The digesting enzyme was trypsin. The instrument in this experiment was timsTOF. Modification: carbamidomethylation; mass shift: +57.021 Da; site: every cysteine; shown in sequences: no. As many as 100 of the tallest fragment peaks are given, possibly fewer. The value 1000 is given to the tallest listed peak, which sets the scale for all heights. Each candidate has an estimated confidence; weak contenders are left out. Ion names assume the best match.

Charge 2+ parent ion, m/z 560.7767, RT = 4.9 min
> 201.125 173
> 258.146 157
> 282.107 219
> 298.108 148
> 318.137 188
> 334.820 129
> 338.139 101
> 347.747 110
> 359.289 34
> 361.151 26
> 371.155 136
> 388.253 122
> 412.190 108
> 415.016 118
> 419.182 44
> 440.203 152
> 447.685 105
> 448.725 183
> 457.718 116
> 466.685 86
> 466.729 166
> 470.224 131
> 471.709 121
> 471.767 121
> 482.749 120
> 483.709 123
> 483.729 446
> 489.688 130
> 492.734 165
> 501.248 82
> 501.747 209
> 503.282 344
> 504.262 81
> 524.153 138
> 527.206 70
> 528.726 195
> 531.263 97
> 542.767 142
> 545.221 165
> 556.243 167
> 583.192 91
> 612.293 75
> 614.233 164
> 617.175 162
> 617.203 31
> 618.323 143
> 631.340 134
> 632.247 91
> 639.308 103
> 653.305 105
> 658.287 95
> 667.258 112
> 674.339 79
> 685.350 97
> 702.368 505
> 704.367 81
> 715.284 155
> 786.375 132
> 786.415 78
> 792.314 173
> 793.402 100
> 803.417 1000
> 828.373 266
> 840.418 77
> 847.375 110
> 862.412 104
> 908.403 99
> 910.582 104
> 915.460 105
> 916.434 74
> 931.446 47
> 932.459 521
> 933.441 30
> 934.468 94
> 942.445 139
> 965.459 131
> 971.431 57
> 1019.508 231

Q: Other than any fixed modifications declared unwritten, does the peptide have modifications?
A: Nope.

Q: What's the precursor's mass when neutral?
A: A neutral mass of 1119.539 Da follows from (m/z − 1.00728) × 2.

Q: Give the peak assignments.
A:
388.253	y3 +IQK
503.282	y4 +D
631.340	y5 +Q
702.368	y6 +A
803.417	y7 +T
932.459	y8 +E
466.729	y8²⁺
1019.508	y9 +S
419.182	b4
258.146	y2-NH3
685.350	y6-NH3
915.460	y8-NH3
501.248	y9-H2O²⁺
501.747	y9-NH3²⁺
715.284	b7-H2O
828.373	b8-H2O

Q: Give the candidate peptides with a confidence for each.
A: TSETAQDIQK
Assignment confidence: firm

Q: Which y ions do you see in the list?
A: y3, y4, y5, y6, y7, y8 and y9.